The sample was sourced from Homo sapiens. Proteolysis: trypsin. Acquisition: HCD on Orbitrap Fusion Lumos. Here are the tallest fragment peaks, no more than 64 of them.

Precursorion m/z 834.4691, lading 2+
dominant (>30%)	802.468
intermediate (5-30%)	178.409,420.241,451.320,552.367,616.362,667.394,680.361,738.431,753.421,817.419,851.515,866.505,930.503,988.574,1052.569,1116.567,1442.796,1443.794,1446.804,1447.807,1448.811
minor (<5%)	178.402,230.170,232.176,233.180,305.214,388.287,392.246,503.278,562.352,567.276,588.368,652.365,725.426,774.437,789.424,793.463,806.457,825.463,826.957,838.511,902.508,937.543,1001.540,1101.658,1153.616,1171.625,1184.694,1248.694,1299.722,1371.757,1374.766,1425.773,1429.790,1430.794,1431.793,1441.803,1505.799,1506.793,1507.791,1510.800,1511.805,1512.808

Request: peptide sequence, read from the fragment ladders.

The precursor's neutral mass is 1666.924 Da, given m/z 834.4691 and charge 2+.

y series | from C-terminus | start H2O + H+ (19.018):
y1 451.320: +432.302 = K(+304.21)
y2 552.367: +101.047 = T
y3 667.394: +115.027 = D
y4 738.431: +71.037 = A
y5 851.515: +113.084 = L/I
y6 988.574: +137.059 = H
y7 1101.658: +113.084 = L/I
y8 1248.694: +147.036 = M(+15.99)
From the end of the y ladder to the whole peptide (MH+): 419.24 = D with the terminal +304.21

Stepping through the b ions from the N-terminus, beginning from a proton (1.007):
b1 420.241: +419.234 = D with the terminal +304.21
b2 567.276: +147.035 = M(+15.99)
b3 680.361: +113.085 = L/I
b4 817.419: +137.058 = H
b5 930.503: +113.084 = L/I
b6 1001.540: +71.037 = A
b7 1116.567: +115.027 = D
From the final b ion to the whole peptide (MH+ minus water): 533.35 = possibly K(+304.21) + T (order not shown)

The match is (tmtpro)-DM(ox)IHIADTK(tmtpro) (calculated mass 1666.921 Da). The steps do not tell L from I, so the letters chosen there are not shown by the ladders.

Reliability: 0.99
Peaks accounted for:
* 802.468 = parent-64^2+
* 738.431 = y4
* 552.367 = y2
* 753.421 = b4-64
* 988.574 = y6
* 1052.569 = b7-64
* 851.515 = y5
* 817.419 = b4
* 420.241 = b1
* 866.505 = b5-64
* 667.394 = y3
* 616.362 = b3-64
* 930.503 = b5
* 1116.567 = b7
* 680.361 = b3
* 451.320 = y1
* 1184.694 = y8-64
* 567.276 = b2
* 503.278 = b2-64
* 937.543 = b6-64
* 1101.658 = y7
* 1001.540 = b6
* 652.365 = a3
* 305.214 = cleaved tag
* 392.246 = a1
* 902.508 = a5
* 825.463 = parent-18^2+
* 789.424 = a4
* 1248.694 = y8
* 1153.616 = b8-64